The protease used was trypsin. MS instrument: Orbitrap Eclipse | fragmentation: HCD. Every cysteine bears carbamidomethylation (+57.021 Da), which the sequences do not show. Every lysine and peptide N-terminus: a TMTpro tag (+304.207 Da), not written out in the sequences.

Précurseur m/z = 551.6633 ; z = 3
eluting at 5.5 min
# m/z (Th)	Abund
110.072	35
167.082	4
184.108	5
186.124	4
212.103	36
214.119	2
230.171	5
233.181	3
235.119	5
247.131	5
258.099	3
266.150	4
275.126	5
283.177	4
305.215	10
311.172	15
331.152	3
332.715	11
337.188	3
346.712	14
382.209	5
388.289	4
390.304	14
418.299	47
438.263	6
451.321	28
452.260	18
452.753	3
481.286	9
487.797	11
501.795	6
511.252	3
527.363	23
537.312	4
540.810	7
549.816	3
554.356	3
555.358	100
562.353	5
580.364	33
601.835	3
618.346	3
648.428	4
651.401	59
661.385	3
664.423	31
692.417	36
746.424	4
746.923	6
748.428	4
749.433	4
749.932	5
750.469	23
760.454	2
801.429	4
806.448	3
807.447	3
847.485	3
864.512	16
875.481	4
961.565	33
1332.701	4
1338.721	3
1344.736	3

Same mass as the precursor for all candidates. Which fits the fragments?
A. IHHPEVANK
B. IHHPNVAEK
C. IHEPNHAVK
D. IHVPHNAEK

The answer is IHHPNVAEK, option B.

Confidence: almost certain, 99%
Matched peaks: [(555.358, "b2+"), (651.401, "y3+"), (418.299, "b1+"), (692.417, "b3+"), (212.103, "int PN"), (110.072, "imm(H)"), (580.364, "y2+"), (961.565, "y6+"), (664.423, "a3+"), (451.321, "y1+"), (527.363, "a2+"), (750.469, "y4+"), (452.260, "b5++"), (864.512, "y5+"), (311.172, "int PNV"), (346.712, "b3++"), (390.304, "a1+"), (305.215, "intact tag"), (481.286, "y6++"), (540.810, "y7-H2O++"), (501.795, "b6++"), (247.131, "int HH-CO"), (184.108, "int PN-CO"), (235.119, "int HP"), (562.353, "y2-H2O+"), (275.126, "int HH"), (382.209, "int PNVA"), (186.124, "int NV-CO"), (537.312, "b7++"), (549.816, "y7++"), (847.485, "y5-NH3+"), (511.252, "int PNVAE"), (601.835, "b8++"), (618.346, "y8++"), (214.119, "int NV")]